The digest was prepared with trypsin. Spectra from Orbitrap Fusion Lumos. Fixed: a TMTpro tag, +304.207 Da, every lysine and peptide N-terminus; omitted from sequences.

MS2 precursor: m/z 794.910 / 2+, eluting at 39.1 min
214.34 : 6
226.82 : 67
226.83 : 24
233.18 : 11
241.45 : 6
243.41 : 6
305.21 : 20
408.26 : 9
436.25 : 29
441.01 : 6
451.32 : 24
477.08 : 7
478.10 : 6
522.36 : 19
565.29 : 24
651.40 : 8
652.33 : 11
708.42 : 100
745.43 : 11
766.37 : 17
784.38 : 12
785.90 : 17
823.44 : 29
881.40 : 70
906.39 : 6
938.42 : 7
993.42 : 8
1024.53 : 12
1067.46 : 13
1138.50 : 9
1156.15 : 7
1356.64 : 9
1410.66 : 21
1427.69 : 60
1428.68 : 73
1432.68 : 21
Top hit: MESNN(deam)GEAK (high, 99%)
Modifications: deamidation on N5 | Molecular formula: C53[13C]14H111N13[15N]4O24S | Calculated mass: 1587.8060 Da | Share of listed intensity explained: 53% | Cleavages seen: 8 of 8 | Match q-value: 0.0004 | Precursor neutral mass: 1587.805 Da | Order not shown by the fragments: none
Ions assigned:
214.34 : 6 unassigned
226.82 : 67 unassigned
226.83 : 24 unassigned
233.18 : 11 unassigned
241.45 : 6 unassigned
243.41 : 6 unassigned
305.21 : 20 cleaved tag
408.26 : 9 a1
436.25 : 29 b1
441.01 : 6 unassigned
451.32 : 24 y1
477.08 : 7 unassigned
478.10 : 6 unassigned
522.36 : 19 y2
565.29 : 24 b2
651.40 : 8 y3
652.33 : 11 b3
708.42 : 100 y4
745.43 : 11 unassigned
766.37 : 17 b4
784.38 : 12 unassigned
785.90 : 17 precursor-H2O(2+)
823.44 : 29 y5
881.40 : 70 b5
906.39 : 6 unassigned
938.42 : 7 b6
993.42 : 8 unassigned
1024.53 : 12 y7
1067.46 : 13 b7
1138.50 : 9 b8
1156.15 : 7 unassigned
1356.64 : 9 unassigned
1410.66 : 21 unassigned
1427.69 : 60 unassigned
1428.68 : 73 unassigned
1432.68 : 21 unassigned